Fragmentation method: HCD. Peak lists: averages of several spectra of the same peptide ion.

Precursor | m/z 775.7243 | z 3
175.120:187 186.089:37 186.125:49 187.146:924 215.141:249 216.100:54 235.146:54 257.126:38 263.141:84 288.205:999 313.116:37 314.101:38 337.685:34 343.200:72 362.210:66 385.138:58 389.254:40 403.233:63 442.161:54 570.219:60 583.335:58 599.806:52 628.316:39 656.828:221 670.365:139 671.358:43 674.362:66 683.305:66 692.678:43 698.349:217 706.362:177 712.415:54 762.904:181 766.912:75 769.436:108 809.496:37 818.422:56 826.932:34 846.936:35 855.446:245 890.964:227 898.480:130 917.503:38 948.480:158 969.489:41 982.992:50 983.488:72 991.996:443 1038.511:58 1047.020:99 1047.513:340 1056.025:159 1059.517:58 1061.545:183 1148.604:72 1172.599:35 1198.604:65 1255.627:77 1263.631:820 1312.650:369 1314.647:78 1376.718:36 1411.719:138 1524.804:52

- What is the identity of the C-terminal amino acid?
  Residue: arginine (R).

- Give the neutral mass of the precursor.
  2324.151 Da, where the mass equals 3 times (m/z − 1.00728).

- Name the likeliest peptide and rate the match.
  TLQSDAGQLVGGHYEVSGHTIR
Certainty: 99%
Not ruled out: none

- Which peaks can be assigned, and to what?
  175.120 -> y1, 186.089 -> internal-GQ, 186.125 -> y3-H2O²⁺, 187.146 -> a2, 215.141 -> b2, 216.100 -> internal-QS, 257.126 -> internal-AGQ, 288.205 -> y2, 343.200 -> b3, 389.254 -> y3, 583.335 -> y5, 599.806 -> y10²⁺, 628.316 -> y11²⁺, 656.828 -> y12²⁺, 670.365 -> y6, 671.358 -> y6+i, 706.362 -> y13²⁺, 762.904 -> y14²⁺, 769.436 -> y7, 818.422 -> y15-NH3²⁺, 826.932 -> y15²⁺, 846.936 -> y16-NH3²⁺, 855.446 -> y16²⁺, 890.964 -> y17²⁺, 898.480 -> y8, 948.480 -> y18²⁺, 982.992 -> y19-H2O²⁺, 983.488 -> y19-NH3²⁺, 991.996 -> y19²⁺, 1047.020 -> y20-H2O²⁺, 1047.513 -> y20-NH3²⁺, 1056.025 -> y20²⁺, 1061.545 -> y9, 1198.604 -> y10, 1255.627 -> y11, 1312.650 -> y12, 1411.719 -> y13, 1524.804 -> y14

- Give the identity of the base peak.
  The signal at m/z 288.205 is annotated y2: the last 2 residues (IR), charge 1+.

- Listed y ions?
  y1, y2, y3, y5, y6, y7, y8, y9, y10, y11, y12, y13, y14, y15, y16, y17, y18, y19 and y20.

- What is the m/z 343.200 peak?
  That's b3 at m/z 343.200, in other words the first 3 residues (TLQ), charge 1+.

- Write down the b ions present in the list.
  b2 and b3.